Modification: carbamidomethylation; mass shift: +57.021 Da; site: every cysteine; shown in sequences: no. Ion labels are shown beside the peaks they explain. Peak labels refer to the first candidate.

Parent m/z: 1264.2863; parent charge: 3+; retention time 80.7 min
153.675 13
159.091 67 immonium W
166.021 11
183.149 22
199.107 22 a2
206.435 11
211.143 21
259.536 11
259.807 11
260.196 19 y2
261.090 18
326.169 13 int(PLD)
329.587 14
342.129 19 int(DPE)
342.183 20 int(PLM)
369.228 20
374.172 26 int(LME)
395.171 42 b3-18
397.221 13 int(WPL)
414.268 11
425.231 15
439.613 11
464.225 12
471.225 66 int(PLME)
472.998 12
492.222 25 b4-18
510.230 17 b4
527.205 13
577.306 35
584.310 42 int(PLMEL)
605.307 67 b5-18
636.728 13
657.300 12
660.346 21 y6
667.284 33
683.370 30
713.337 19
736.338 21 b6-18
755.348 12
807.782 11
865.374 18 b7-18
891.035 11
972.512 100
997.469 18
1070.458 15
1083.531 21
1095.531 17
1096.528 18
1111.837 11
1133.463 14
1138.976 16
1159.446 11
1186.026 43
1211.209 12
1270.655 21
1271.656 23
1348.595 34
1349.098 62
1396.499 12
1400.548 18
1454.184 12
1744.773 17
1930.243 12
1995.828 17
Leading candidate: EPWPLMELVPLDPEN[Deamidated]GQTSGEEAGLQPSKDEGVLK (prob. 45%); else EPWPLMELVPLDPENGQTSGEEAGLQ[Deamidated]PSKDEGVLK (prob. 5%); else EPWPLMELVPLDPENGQ[Deamidated]TSGEEAGLQPSKDEGVLK (prob. 5%)

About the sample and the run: Taxonomy: Homo sapiens. Conditions of this sample: clinical group: histologically normal; time: adult; material: CD8+ T cells; extract: basic reversed-phase peptide fractionation; method: basic reversed-phase fractionation, LTQ Orbitrap Elite; fraction: 16. Digestion of the proteins employed trypsin. Method used for fragmentation: HCD.